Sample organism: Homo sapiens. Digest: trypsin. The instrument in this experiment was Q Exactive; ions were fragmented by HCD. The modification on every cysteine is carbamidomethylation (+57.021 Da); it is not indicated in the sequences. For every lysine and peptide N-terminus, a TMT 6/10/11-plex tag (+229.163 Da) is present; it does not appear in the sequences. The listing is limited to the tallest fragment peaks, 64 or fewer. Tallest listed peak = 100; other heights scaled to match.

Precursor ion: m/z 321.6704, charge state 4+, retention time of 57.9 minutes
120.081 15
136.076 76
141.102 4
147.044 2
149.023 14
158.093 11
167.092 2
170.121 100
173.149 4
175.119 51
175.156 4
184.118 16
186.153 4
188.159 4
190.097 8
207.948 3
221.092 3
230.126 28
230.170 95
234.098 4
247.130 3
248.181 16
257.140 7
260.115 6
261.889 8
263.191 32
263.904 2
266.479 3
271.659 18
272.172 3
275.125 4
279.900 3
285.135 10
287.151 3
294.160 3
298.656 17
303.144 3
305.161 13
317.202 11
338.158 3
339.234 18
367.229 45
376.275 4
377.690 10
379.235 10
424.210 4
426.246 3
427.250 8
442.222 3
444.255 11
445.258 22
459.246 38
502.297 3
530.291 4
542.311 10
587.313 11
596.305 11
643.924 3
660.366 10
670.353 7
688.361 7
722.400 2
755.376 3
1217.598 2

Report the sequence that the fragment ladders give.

The precursor sits at m/z 321.6704 with charge 4+, so the neutral mass is 1282.652 Da.

y ions, from the C-terminus, starting at water plus a proton (19.018):
y1 175.119: +156.101 = R
y3 459.246: +284.127 = a gap (could be F + H, in either order)
y4 596.305: +137.059 = H
Step from the final y ion to the whole peptide (MH+): 687.35 = a stretch of undetermined residues

In the b series, reading runs from the N-terminus and begins at a proton (1.007):
b1 367.229: +366.222 = H with the terminal +229.16
b2 530.291: +163.062 = Y
b3 587.313: +57.022 = G
b4 688.361: +101.048 = T

These singly charged ions give only part of the sequence: HYGTH[284.127 Da]R.

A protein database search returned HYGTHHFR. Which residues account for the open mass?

HF accounts for the 284.127 gap (calc. 284.127).
Calculated mass 1282.652 Da; observed 1282.652 Da.

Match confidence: 0.99
Matched peaks: imm(F) (120.081), imm(Y) (136.076), y_1-NH3 (158.093), y_1 (175.119), b_1++ (184.118), internal-YG (221.092), y_3++ (230.126), intact tag (230.170), internal-HH-CO (247.130), internal-HF-CO (257.140), internal-HH (275.125), internal-HF (285.135), b_3++ (294.160), y_4++ (298.656), y_2-NH3 (305.161), a_1 (339.234), b_1 (367.229), y_6++ (377.690), y_3-NH3 (442.222), y_3 (459.246), a_2 (502.297), b_2 (530.291), b_3 (587.313), y_4 (596.305), a_4 (660.366), b_4-H2O (670.353), b_4 (688.361)